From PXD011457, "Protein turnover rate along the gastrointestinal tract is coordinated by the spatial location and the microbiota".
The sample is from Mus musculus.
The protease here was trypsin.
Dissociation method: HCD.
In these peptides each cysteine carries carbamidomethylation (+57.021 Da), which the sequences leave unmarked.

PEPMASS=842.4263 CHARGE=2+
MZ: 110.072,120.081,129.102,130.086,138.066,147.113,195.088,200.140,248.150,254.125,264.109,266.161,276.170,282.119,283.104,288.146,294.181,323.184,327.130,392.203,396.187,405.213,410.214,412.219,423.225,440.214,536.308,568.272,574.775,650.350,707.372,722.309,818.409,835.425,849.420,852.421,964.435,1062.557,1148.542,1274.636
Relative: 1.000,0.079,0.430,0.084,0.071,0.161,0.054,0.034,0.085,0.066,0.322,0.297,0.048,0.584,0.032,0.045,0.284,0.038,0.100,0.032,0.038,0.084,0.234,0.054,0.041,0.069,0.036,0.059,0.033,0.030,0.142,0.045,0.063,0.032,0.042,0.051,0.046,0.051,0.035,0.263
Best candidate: SGHKPDNIQGNLEFK
Reliability: almost certain, 99%
PTMs: none
Chemical formula: C73H114N22O24
Precursor error: +0.2 ppm
Bond coverage: 10 of 14
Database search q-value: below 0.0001
Protein's organism: Mus musculus
Residues whose order the peaks leave open: S1-H3, P5-D6, N7-I8
Peak labels: 110.072: imm. H, 120.081: imm. F, 129.102: y1-H2O, 130.086: y1-NH3, 147.113: y1, 195.088: int GH, 254.125: a3, 264.109: b3-H2O, 266.161: int HK, 276.170: y2-H2O, 282.119: b3, 294.181: y2, 323.184: int GHK, 327.130: int PDN, 392.203: b4-H2O, 405.213: y3-H2O, 410.214: b4, 423.225: y3, 440.214: int PDNI, 536.308: y4, 568.272: int PDNIQ, 574.775: b11++, 650.350: y5, 707.372: y6, 818.409: y7-NH3, 835.425: y7, 849.420: b8, 1062.557: y9, 1148.542: b11, 1274.636: y11